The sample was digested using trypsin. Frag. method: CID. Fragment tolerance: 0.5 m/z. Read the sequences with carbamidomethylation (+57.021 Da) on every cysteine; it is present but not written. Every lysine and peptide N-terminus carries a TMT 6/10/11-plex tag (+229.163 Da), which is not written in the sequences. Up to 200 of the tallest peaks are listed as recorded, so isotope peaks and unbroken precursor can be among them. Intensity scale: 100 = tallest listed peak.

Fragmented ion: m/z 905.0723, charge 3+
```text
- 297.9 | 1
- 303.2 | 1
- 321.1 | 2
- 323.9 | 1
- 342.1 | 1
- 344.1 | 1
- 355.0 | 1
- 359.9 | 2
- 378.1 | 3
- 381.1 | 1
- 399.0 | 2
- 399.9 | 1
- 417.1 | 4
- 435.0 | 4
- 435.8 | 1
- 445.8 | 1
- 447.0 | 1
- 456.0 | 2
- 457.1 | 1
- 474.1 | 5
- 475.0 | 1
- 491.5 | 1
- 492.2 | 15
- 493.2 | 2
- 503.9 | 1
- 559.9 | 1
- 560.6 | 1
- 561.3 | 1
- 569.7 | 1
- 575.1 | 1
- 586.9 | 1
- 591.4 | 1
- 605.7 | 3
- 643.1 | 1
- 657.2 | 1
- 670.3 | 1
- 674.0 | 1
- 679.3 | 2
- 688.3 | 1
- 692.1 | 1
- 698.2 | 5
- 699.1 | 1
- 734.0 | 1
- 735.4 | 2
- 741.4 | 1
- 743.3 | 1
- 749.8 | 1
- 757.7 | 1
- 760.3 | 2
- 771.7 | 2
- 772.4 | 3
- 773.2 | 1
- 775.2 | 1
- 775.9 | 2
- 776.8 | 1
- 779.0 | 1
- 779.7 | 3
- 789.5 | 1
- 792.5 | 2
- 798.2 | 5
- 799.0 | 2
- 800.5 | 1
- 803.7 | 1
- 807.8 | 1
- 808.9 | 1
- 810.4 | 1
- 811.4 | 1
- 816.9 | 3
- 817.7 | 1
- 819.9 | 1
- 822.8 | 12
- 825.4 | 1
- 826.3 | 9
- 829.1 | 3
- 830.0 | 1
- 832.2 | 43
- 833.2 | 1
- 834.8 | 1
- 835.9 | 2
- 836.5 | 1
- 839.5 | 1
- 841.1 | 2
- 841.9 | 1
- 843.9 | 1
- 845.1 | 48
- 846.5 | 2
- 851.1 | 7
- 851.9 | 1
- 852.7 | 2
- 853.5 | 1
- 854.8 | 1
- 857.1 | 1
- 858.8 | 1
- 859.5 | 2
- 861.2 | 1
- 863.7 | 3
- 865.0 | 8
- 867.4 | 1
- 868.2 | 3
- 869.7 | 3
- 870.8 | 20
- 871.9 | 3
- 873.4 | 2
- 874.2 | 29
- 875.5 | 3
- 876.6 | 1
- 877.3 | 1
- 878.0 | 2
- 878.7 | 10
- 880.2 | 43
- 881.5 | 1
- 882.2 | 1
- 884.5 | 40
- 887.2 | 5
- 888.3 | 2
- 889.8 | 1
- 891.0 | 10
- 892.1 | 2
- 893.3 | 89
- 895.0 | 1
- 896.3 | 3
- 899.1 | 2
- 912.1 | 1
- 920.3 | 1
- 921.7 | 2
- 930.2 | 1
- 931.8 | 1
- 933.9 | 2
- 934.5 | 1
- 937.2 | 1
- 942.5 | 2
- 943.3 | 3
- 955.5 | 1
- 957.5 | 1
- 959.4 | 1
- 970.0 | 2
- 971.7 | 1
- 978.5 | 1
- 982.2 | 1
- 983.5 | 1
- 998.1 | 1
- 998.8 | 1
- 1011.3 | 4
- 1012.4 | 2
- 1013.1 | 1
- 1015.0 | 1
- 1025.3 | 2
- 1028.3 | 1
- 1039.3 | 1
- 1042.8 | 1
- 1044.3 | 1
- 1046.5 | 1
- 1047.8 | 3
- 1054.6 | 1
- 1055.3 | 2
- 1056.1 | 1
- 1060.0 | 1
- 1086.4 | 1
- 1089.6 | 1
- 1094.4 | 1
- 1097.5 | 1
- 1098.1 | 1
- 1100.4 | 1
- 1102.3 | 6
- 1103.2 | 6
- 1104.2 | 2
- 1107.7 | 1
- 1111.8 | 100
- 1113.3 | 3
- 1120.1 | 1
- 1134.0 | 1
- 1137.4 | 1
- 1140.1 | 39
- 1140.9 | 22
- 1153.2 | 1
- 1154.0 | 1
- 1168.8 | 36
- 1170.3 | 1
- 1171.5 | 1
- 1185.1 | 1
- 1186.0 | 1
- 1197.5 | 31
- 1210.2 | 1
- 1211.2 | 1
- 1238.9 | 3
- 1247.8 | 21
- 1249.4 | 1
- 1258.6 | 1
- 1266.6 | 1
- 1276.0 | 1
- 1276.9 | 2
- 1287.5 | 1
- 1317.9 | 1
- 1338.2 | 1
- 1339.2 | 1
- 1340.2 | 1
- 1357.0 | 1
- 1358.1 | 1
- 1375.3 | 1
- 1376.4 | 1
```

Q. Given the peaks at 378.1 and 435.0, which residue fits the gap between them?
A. The spacing of 56.9 matches glycine (G), whose residue mass is 57.0.

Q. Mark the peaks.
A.
378.1: y5
435.0: y6
492.2: y7
1111.8: b17(2+)
1140.1: b18(2+)
1168.8: b19(2+)
1197.5: b20(2+)
1247.8: b21(2+)
417.1: y6-H2O
493.2: y7 iso1

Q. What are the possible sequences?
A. ESESCDCLQGFQLTHSLGGGTGSG
Confidence in the match: 99%
Not ruled out: n/a

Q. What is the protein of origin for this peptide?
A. Tubulin beta-2A chain (Tubb2a, Q7TMM9), residues 123 to 146; number of other genes with the same peptide: 1.